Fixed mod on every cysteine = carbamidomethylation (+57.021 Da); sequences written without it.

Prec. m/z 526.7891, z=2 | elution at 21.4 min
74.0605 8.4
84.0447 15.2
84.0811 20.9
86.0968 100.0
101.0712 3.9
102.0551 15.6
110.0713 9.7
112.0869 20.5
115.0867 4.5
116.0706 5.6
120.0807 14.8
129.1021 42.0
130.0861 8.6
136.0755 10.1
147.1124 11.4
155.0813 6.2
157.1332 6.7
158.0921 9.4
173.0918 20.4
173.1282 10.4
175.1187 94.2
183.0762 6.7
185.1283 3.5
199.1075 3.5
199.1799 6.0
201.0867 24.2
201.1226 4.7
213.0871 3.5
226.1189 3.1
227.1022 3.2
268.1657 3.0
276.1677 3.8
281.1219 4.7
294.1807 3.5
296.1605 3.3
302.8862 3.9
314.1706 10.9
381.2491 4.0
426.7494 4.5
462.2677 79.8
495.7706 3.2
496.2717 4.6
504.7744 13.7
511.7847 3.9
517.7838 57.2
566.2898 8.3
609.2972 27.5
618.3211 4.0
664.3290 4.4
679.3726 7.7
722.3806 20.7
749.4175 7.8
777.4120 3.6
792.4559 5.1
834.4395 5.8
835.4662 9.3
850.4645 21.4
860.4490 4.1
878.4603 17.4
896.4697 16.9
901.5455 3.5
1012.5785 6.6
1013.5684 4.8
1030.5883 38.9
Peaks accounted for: no assignments
Top hit: no reliable match
Observed mass: 1051.564 Da

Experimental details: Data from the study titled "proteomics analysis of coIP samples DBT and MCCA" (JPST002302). Organism: Mus musculus. Sample details: genotype: wild type; treatment: IgG control pull-down. Digestion: trypsin. MS instrument: Q Exactive | fragmentation: HCD.